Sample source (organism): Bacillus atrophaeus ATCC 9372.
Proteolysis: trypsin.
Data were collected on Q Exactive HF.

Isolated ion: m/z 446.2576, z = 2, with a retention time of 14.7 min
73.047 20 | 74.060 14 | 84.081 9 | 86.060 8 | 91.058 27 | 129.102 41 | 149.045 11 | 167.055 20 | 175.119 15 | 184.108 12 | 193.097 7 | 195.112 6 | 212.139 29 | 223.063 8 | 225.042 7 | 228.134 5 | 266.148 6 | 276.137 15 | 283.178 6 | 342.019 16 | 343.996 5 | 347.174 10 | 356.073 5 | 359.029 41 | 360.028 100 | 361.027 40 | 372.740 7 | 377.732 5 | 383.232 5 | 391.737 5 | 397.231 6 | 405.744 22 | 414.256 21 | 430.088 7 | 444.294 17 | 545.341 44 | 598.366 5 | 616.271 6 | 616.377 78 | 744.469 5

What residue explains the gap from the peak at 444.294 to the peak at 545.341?
Taking the difference yields 101.047, in agreement with threonine (T), residue mass 101.048.

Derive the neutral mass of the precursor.
(m/z − 1.00728) × 2 = 890.501 Da.

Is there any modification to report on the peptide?
Yes. Modification list: oxidation on M1.

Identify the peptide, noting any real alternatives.
1. M[+15.9949]KATGIVR	0.99

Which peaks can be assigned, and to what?
175.12 → y1+
444.29 → y4+
545.34 → y5+
616.38 → y6+
744.47 → y7+
372.74 → y7++
276.14 → b2+
347.17 → b3+
598.37 → y6-H2O+
212.14 → b2-CH4SO+
283.18 → b3-CH4SO+
414.26 → precursor-CH4SO++
74.06 → imm T
84.08 → imm K-NH3

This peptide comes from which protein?
Transcriptional regulator for sigma-G-dependent genes (BATR1942_18890, A0ABM5M3G8), residues 1 to 8.

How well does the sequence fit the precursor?
A theoretical m/z of 446.2577 puts the error at -0.1 ppm.